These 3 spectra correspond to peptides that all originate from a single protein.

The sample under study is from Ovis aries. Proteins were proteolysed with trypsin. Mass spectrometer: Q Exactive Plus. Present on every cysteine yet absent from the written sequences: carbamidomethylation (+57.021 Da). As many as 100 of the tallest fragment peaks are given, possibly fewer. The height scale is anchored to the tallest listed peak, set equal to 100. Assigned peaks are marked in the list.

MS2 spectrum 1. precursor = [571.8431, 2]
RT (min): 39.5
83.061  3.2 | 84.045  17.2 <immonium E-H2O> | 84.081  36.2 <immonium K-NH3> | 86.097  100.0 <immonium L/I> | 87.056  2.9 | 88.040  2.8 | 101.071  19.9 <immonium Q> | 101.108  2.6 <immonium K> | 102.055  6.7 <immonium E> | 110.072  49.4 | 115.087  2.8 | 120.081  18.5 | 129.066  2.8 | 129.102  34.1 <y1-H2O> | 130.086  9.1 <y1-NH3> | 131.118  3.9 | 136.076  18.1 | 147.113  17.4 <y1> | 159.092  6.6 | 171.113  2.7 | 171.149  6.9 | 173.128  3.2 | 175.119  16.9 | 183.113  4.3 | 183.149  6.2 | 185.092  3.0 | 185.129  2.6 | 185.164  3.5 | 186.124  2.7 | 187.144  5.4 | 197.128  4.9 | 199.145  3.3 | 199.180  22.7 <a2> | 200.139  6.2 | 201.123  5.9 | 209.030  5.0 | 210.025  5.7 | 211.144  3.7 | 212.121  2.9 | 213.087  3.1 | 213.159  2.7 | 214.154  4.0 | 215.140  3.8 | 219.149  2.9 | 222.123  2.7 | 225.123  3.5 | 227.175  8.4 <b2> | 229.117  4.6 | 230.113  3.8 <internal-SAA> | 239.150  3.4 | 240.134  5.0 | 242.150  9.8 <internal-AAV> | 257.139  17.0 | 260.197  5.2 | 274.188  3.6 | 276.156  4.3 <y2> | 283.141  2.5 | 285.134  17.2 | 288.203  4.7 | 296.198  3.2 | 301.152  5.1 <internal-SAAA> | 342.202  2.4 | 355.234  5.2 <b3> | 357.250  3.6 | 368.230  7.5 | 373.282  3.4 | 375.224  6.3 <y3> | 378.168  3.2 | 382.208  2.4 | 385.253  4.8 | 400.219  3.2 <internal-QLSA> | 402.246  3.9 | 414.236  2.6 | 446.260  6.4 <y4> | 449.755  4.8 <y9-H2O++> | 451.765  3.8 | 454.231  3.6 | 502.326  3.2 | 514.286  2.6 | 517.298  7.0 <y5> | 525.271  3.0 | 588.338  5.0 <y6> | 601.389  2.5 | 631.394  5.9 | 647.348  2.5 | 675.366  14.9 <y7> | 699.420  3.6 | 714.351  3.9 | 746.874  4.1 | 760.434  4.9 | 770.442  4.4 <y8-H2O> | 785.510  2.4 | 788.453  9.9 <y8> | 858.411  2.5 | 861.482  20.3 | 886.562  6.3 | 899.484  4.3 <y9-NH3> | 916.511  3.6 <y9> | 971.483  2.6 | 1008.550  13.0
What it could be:
* LLQLSAAAVEK [near certain]

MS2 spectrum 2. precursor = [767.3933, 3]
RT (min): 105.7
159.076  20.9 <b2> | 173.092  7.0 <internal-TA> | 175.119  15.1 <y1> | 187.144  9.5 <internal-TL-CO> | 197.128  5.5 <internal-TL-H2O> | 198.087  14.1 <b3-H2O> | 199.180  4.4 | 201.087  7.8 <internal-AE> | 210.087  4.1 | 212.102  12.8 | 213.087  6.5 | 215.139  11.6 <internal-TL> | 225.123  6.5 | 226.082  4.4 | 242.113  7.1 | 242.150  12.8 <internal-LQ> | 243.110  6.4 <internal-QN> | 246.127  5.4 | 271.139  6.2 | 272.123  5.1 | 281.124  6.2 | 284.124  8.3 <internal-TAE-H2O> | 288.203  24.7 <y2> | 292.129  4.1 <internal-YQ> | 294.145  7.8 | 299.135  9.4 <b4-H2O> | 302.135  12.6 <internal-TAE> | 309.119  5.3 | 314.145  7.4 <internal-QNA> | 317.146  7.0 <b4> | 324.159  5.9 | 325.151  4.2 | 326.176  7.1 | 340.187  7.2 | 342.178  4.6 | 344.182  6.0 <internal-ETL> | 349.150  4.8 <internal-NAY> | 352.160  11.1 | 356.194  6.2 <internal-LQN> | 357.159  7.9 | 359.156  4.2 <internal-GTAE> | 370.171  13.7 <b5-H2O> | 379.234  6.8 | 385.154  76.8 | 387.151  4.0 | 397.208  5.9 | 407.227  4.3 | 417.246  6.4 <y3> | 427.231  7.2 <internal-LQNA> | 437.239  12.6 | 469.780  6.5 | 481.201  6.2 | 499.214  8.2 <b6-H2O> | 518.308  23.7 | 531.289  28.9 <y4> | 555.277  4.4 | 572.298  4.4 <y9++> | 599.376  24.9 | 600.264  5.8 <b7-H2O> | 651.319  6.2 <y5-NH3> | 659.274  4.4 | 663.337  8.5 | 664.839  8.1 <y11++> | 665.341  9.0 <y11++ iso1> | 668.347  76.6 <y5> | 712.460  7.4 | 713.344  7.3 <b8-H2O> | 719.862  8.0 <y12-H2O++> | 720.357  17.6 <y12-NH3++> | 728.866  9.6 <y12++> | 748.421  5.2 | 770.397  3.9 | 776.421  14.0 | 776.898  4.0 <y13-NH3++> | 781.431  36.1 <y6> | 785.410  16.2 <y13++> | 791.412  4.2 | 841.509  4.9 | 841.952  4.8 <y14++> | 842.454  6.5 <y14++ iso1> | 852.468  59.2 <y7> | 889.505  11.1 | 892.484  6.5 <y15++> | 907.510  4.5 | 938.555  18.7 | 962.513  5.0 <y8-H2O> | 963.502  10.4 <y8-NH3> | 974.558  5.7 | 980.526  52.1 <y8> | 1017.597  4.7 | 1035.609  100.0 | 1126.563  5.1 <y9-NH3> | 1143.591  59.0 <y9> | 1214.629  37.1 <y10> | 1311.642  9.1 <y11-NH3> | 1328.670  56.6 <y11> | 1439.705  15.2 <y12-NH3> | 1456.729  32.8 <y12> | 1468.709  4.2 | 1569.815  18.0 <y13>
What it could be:
* GTGTAETLLQNAYQAIHNELR [near certain]

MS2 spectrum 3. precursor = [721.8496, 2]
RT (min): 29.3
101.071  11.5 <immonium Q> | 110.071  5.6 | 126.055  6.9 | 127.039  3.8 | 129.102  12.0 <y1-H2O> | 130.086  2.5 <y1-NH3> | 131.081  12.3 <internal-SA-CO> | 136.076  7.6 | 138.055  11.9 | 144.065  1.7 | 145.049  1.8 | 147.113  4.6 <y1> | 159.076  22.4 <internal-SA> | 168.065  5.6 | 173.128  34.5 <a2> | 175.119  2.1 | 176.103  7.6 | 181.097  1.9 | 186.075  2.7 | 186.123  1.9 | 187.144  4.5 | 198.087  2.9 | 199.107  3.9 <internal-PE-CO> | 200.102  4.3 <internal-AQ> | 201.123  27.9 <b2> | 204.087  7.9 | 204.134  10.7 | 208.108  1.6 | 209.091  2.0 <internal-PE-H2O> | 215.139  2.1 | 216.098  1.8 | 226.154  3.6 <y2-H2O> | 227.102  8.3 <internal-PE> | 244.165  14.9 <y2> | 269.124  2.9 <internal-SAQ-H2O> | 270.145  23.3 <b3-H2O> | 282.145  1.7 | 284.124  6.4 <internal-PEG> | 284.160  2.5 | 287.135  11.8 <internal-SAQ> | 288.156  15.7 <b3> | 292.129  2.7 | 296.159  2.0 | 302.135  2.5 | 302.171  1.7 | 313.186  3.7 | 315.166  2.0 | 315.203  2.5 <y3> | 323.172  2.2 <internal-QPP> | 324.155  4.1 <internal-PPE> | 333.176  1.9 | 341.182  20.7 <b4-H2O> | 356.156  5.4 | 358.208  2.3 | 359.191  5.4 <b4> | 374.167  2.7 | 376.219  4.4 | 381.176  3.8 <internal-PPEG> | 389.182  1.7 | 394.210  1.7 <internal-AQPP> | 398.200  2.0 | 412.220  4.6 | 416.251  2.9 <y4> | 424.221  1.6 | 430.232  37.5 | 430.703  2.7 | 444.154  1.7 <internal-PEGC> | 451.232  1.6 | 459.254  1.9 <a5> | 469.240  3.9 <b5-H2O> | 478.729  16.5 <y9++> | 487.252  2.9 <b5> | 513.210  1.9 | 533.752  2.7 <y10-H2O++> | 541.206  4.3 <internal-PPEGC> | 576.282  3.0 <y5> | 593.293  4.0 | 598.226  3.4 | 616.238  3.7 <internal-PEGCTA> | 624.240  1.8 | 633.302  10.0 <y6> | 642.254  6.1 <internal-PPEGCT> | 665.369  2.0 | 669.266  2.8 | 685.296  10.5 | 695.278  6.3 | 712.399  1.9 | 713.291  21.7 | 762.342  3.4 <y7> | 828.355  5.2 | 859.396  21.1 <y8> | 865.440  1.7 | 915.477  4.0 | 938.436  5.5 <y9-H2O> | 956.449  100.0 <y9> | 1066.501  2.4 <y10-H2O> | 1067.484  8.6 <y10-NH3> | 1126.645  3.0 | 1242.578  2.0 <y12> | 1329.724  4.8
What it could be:
* SLSAQPPEGCTAPK [near certain]

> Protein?
A-kinase anchor 110kDa C-terminal domain-containing protein (JEQ12_015055, A0A836ALW4).

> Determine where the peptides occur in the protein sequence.
GTGTAETLLQNAYQAIHNELR (607-627), SLSAQPPEGCTAPK (628-641), LLQLSAAAVEK (688-698).

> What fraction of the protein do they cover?
46 of its 738 residues (6%).